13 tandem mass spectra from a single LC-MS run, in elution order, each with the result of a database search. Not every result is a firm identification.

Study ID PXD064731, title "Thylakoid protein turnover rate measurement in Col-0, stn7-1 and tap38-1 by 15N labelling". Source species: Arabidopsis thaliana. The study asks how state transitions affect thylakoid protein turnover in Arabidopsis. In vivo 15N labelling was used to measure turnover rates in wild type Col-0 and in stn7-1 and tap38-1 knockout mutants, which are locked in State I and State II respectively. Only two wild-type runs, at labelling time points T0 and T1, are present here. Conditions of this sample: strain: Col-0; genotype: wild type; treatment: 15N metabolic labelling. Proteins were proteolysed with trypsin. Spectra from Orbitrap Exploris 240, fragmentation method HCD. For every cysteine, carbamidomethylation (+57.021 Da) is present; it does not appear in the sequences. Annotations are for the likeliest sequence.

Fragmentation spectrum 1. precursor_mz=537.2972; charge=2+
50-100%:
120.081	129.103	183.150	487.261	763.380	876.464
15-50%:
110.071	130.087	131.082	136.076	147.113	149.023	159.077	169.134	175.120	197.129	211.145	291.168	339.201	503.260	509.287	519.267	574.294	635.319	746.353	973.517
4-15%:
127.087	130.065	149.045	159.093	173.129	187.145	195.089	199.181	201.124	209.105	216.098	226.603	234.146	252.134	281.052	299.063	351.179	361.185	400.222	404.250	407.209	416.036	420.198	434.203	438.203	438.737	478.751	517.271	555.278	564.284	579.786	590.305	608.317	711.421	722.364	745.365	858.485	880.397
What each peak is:
* 147.113 = y1 +K
* 234.146 = y2 +S
* 291.168 = y3 +G
* 404.250 = y4 +I
* 564.284 = y5 +C
* 635.319 = y6 +A
* 763.380 = y7 +Q
* 876.464 = y8 +I
* 438.737 = y8(2+)
* 973.517 = y9 +P
* 487.261 = y9(2+)
* 197.129 = b2 +VP
* 129.103 = y1-H2O
* 130.087 = y1-NH3
* 745.365 = y7-H2O
* 746.353 = y7-NH3
* 478.751 = y9-NH3(2+)
* 169.134 = a2
* 339.201 = int. PIQ
Candidate: VPIQACIGSK isolated at M+1
Estimated confidence: 0.99
Other contenders: nothing close
Protein's organism: Arabidopsis thaliana | Observed mass: 1072.580 Da (M+1 peak) | Order not fixed by the main ion series: none

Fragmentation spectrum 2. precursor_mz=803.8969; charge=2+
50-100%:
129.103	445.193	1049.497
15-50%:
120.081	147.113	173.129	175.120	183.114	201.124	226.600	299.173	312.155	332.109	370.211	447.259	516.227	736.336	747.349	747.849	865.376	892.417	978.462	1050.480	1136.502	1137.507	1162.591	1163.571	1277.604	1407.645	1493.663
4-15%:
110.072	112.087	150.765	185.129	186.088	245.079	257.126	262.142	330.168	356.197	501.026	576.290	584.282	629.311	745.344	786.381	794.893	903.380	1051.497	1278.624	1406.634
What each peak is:
* 147.113 = y1 +K
* 262.142 = y2 +D
* 447.259 = y4 +GK
* 576.290 = y5 +E
* 736.336 = y6 +C
* 865.376 = y7 +E
* 978.462 = y8 +L
* 1049.497 = y9 +A
* 1162.591 = y10 +I
* 1277.604 = y11 +D
* 1406.634 = y12 +E
* 1493.663 = y13 +S
* 747.349 = y13(2+)
* 201.124 = b2 +IS
* 330.168 = b3 +E
* 445.193 = b4 +D
* 629.311 = b6 +IA
* 129.103 = y1-H2O
* 183.114 = b2-H2O
* 312.155 = b3-H2O
* 173.129 = a2
* 794.893 = p-H2O(2+)
* 185.129 = int. IA
* 245.079 = int. ED
* 332.109 = int. SED
* 747.849 = y13(2+) M+1
* 1407.645 = y12 M+1
Candidate: ISEDIALECEGKDK
Estimated confidence: 0.90
Other contenders: nothing close
Precursor error: +14.7 ppm | Protein's organism: Arabidopsis thaliana | Observed mass: 1605.779 Da | Peptide ends: one end was not made by the enzyme | Order not fixed by the main ion series: G11-K12

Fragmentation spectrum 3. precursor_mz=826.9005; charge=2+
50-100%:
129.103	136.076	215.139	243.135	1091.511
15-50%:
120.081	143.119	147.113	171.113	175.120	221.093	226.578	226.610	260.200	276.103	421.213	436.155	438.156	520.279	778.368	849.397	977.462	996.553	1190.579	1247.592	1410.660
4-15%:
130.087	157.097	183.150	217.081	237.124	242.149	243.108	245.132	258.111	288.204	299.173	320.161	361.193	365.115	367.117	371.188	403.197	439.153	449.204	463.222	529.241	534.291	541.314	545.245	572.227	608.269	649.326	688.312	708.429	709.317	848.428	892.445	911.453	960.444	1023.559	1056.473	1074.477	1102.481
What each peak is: nothing assigned
Candidate: unidentified
Observed mass: 1651.786 Da

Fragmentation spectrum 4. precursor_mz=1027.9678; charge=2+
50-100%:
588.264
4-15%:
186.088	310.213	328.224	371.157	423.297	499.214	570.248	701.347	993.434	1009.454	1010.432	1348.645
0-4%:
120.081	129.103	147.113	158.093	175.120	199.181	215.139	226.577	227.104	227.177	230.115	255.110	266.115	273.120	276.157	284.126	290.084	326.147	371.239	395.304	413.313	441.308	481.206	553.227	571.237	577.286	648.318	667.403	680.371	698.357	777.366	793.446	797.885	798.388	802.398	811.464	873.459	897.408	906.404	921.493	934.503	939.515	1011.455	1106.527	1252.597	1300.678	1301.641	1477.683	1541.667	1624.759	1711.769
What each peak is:
* 147.113 = y1 +K
* 276.157 = y2 +E
* 577.286 = y5 +SDV
* 648.318 = y6 +A
* 777.366 = y7 +E
* 906.404 = y8 +E
* 993.434 = y9 +S
* 1106.527 = y10 +L
* 1348.645 = y12 +NQ
* 1477.683 = y13 +E
* 1624.759 = y14 +F
* 1711.769 = y15 +S
* 186.088 = b2 +NA
* 273.120 = b3 +S
* 129.103 = y1-H2O
* 255.110 = b3-H2O
* 326.147 = b4-H2O
* 158.093 = a2
* 120.081 = immonium F
Candidate: NASASFENQLSEEASDVEK
Estimated confidence: 0.99
Other contenders: nothing close
Precursor error: +6.5 ppm | Observed mass: 2053.921 Da | Peptide ends: one end was not made by the enzyme | Order not fixed by the main ion series: N1-A2, N8-Q9, S15-V17

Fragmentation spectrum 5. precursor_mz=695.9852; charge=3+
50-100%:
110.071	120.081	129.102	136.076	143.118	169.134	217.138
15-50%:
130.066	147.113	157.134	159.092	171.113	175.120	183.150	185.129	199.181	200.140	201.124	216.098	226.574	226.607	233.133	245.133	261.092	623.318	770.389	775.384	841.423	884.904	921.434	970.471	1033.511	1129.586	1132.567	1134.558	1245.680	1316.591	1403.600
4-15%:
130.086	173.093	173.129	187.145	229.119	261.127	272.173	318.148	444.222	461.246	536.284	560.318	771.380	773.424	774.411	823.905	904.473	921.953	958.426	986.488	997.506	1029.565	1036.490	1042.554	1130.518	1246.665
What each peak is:
* 175.120 = y1 +R
* 272.173 = y2 +P
* 536.284 = y4 +TY
* 623.318 = y5 +S
* 770.389 = y6 +F
* 841.423 = y7 +A
* 970.471 = y8 +E
* 1316.591 = y10 +WC
* 1403.600 = y11 +S
* 171.113 = b2 +GL
* 318.148 = b3 +M(ox)
* 143.118 = a2
* 110.071 = immonium H
* 120.081 = immonium F
* 136.076 = immonium Y
* 159.092 = immonium W
Candidate: GLM(ox)GAVHSWCEAFSTYPR isolated at M+1
Estimated confidence: 0.98
Other contenders: nothing close
Observed mass: 2084.934 Da (M+1 peak) | Order not fixed by the main ion series: G1-L2, G4-H7, W9-C10, T15-Y16

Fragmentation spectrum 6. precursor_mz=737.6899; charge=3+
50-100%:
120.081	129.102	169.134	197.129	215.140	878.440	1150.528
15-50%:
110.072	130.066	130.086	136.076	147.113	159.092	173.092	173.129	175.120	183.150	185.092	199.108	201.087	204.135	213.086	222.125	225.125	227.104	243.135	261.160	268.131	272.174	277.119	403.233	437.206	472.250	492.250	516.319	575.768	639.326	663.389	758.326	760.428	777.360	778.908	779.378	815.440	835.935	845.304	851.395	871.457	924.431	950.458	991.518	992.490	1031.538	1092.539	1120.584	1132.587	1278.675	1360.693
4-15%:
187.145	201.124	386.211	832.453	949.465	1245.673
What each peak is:
* 147.113 = y1 +K
* 777.360 = y7
* 924.431 = y8 +F
* 1150.528 = y10 +PE
* 575.768 = y10(2+)
* 201.087 = b2 +AE
* 492.250 = b4 +YK
* 851.395 = b7 +FPD
* 129.102 = y1-H2O
* 130.086 = y1-NH3
* 130.066 = y2-NH3(2+)
* 173.092 = a2
* 120.081 = immonium F
* 136.076 = immonium Y
Candidate: AEYKFPDPIPEFAEAETEK
Estimated confidence: 0.90
Other contenders: nothing close
Precursor error: +2.7 ppm | Protein's organism: Arabidopsis thaliana | Observed mass: 2210.048 Da | Peptide ends: one end was not made by the enzyme | Order not fixed by the main ion series: A1-E2, Y3-K4, F5-D7, P8-I9, P10-E11, A13-E18

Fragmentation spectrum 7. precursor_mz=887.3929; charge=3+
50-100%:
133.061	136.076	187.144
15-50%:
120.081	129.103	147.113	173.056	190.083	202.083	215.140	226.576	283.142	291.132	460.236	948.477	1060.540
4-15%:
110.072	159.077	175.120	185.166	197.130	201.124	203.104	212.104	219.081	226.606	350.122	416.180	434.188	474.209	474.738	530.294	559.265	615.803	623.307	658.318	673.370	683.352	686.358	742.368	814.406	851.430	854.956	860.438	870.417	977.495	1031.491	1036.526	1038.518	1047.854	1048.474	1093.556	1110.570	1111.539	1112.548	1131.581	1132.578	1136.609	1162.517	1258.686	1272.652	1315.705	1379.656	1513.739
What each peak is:
* 147.113 = y1 +K
* 460.236 = y4 +PSE
* 623.307 = y5 +Y
* 851.430 = y7 +LD
* 948.477 = y8 +P
* 474.738 = y8(2+)
* 1111.539 = y9 +Y
* 129.103 = y1-H2O
* 136.076 = immonium Y
* 1112.548 = y9 M+1
Candidate: MGTM(ox)VDDINAYSYAYPLDYPSEK isolated at M+1
Estimated confidence: 0.70
Other contenders: M(ox)GTMVDDINAYSYAYPLDYPSEK isolated at M+1, probability 0.05
Same sequence; the site is what is uncertain.
Observed mass: 2659.157 Da (M+1 peak)

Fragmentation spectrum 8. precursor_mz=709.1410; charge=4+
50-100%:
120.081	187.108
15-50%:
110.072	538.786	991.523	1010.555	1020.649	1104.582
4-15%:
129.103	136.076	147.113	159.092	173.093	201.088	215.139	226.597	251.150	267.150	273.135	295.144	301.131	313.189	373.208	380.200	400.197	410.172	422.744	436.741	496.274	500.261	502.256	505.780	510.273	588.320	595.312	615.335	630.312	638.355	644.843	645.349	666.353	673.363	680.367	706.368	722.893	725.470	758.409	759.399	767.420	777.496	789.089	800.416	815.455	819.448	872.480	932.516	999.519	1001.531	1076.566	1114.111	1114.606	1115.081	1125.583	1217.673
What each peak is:
* 187.108 = y2 +PA
* 502.256 = b4
* 615.335 = b5 +L
* 759.399 = b7 +SG
* 380.200 = b7(2+)
* 872.480 = b8 +L
* 436.741 = b8(2+)
* 510.273 = b9(2+) +F
* 1076.566 = b10 +G
* 538.786 = b10(2+)
* 588.320 = b11(2+) +V
* 767.420 = b15(2+)
* 1114.111 = b21(2+)
* 1001.531 = b9-H2O
* 666.353 = b13-H2O(2+)
* 722.893 = b14-H2O(2+)
* 758.409 = b15-H2O(2+)
* 999.519 = b19-NH3(2+)
* 251.150 = int. HL
* 110.072 = immonium H
* 120.081 = immonium F
* 159.092 = immonium W
* 1114.606 = b21(2+) M+1
Candidate: LNHHLSGLFGVSSLAWTGHLVHVAIPA
Estimated confidence: 0.90
Other contenders: nothing close
Precursor error: +5.7 ppm | Observed mass: 2832.535 Da | Peptide ends: one end was not made by the enzyme | Order not fixed by the main ion series: L1-H4, S6-G7, S12-A15, W16-V21, H22-I25, P26-A27

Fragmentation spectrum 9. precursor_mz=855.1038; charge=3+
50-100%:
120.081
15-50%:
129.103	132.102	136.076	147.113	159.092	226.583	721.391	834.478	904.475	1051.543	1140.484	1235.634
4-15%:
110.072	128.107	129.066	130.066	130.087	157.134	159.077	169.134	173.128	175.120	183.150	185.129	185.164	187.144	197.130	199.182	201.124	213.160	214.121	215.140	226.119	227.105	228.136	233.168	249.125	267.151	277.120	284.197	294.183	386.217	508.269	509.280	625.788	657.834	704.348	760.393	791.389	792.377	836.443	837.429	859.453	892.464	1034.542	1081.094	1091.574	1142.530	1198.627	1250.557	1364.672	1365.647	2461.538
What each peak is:
* 147.113 = y1 +K
* 294.183 = y2 +F
* 197.130 = y3(2+) +V
* 721.391 = y6 +NVD
* 834.478 = y7 +I
* 1091.574 = y9 +EQ
* 1235.634 = y11 +GS
* 1364.672 = y12 +E
* 791.389 = b7
* 904.475 = b8 +L
* 1051.543 = b9 +F
* 129.103 = y1-H2O
* 130.087 = y1-NH3
* 120.081 = b2-H2O(2+)
* 129.066 = int. GA
* 214.121 = int. NV
* 228.136 = int. IN
* 249.125 = int. FE-CO
* 277.120 = int. FE
* 136.076 = immonium Y
* 159.092 = immonium W
Candidate: KQWYGAGLFFEGSEQINVDVFK isolated at M+1
Estimated confidence: 0.99
Other contenders: nothing close
Protein's organism: Arabidopsis thaliana | Observed mass: 2562.290 Da (M+1 peak) | Order not fixed by the main ion series: K1-G7, G12-S13, E14-Q15, N17-D19

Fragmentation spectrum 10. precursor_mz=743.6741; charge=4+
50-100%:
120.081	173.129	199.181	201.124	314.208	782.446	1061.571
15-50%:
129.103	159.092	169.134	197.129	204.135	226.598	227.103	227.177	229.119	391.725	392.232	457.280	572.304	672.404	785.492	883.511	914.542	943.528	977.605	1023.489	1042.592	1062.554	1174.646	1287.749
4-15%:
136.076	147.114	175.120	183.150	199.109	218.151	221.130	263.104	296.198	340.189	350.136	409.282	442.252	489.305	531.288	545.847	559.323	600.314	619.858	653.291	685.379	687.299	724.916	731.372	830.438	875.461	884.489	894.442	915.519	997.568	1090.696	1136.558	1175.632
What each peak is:
* 147.114 = y1 +K
* 204.135 = y2 +G
* 457.280 = y5 +GPV
* 572.304 = y6 +D
* 782.446 = y8 +PL
* 391.725 = y8(2+)
* 442.252 = y9(2+) +T
* 915.519 = y26(3+)
* 227.177 = b2 +LI
* 129.103 = y1-H2O
* 875.461 = y17-H2O(2+)
* 199.181 = a2
* 340.189 = int. IPE
* 409.282 = int. PVLV
* 159.092 = immonium W
Candidate: LIPEITKPVLVLWGDQDGLTPLDGPVGK isolated at M+1
Estimated confidence: 0.85
Other contenders: nothing close
Observed mass: 2970.667 Da (M+1 peak) | Order not fixed by the main ion series: P3-L19, P21-L22, G24-V26

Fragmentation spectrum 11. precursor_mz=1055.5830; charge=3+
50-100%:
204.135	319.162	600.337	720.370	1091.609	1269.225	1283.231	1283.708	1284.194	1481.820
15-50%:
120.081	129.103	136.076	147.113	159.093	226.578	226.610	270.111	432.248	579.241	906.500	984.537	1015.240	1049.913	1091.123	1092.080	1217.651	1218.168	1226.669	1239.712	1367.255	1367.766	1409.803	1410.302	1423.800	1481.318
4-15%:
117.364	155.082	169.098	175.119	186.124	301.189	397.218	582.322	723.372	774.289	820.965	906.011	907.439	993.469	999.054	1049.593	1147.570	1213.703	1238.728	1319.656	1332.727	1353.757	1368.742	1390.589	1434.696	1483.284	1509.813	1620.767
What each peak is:
* 147.113 = y1 +K
* 204.135 = y2 +G
* 319.162 = y3 +N(deam)
* 432.248 = y4 +I
* 600.337 = y6 +PA
* 984.537 = y10
* 820.965 = b14(2+)
* 906.011 = b16(2+) +IG
* 999.054 = b17(2+) +W
* 1091.123 = b19(2+) +LA
* 1226.669 = b22(2+) +PSS
* 1283.231 = b23(2+) +I
* 1367.255 = b25(2+) +PA
* 1423.800 = b26(2+) +I
* 1481.318 = b27(2+) +N(deam)
* 1509.813 = b28(2+) +G
* 129.103 = y1-H2O
* 186.124 = y2-H2O
* 1367.766 = y26-NH3(2+)
* 1217.651 = b22-H2O(2+)
* 1218.168 = b22-NH3(2+)
* 1049.593 = p-H2O(3+)
* 1049.913 = p-NH3(3+)
* 169.098 = int. AP
* 120.081 = immonium F
* 159.093 = immonium W
* 1481.820 = b27(2+) M+1
Candidate: NWLRRDLNVVGFGLIGWLAPSSIPAIN(deam)GK
Estimated confidence: 0.90
Other contenders: nothing close
Precursor error: -0.7 ppm | Observed mass: 3163.727 Da | Order not fixed by the main ion series: N1-L14, I15-G16, L18-A19, P20-S22, P24-A25

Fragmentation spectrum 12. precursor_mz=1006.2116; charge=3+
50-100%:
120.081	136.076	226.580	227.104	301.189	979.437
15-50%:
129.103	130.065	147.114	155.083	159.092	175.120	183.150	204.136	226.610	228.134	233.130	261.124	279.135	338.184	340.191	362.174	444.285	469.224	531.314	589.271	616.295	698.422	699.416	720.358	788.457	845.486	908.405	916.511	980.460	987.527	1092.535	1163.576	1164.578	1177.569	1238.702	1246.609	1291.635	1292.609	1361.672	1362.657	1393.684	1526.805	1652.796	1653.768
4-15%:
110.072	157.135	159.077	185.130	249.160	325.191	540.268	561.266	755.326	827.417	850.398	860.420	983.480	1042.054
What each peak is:
* 147.114 = y1 +K
* 444.285 = y4 +PSL
* 531.314 = y5 +S
* 788.457 = y8 +SGI
* 845.486 = y9 +G
* 916.511 = y10 +A
* 987.527 = y11 +A
* 1526.805 = y16
* 185.130 = b2 +AL
* 129.103 = y1-H2O
* 325.191 = b4-H2O
* 157.135 = a2
Candidate: ALTGISAAALTASM(ox)VIPEIAEAAGSGISPSLK isolated at M+3
Estimated confidence: 0.90
Other contenders: nothing close
Observed mass: 3015.613 Da (M+3 peak) | Order not fixed by the main ion series: A1-L2, T3-I16, P17-E21, S25-I27, P29-L31

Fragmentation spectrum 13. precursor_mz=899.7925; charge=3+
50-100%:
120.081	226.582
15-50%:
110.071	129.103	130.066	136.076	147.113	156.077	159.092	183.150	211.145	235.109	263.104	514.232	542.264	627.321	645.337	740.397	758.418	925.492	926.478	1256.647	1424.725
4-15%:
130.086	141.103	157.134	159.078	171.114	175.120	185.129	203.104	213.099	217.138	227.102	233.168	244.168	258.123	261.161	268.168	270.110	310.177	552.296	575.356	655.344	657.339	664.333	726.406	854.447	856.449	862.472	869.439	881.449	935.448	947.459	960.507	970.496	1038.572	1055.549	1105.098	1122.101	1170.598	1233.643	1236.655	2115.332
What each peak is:
* 147.113 = y1 +K
* 310.177 = y2 +Y
* 542.264 = y4 +TM
* 655.344 = y5 +L
* 854.447 = y7 +QA
* 925.492 = y8 +A
* 1038.572 = y9 +I
* 1256.647 = y11 +SM
* 664.333 = y12(2+) +A
* 1424.725 = y13 +P
* 645.337 = b6
* 758.418 = b7 +L
* 129.103 = y1-H2O
* 130.086 = y1-NH3
* 270.110 = b3-H2O
* 514.232 = b5-H2O
* 627.321 = b6-H2O
* 740.397 = b7-H2O
* 159.078 = a2
* 136.076 = immonium Y
Candidate: EGTIMLLPSGASNPASMIAQALTMYK isolated at M+2
Estimated confidence: 0.80
Other contenders: EGTIMLLPSGASN(deam)PASMIAQALTMYK isolated at M+1, probability 0.10
A deamidated peptide is hard to tell from a heavier isotope of the unmodified one.
Observed mass: 2696.356 Da (M+2 peak)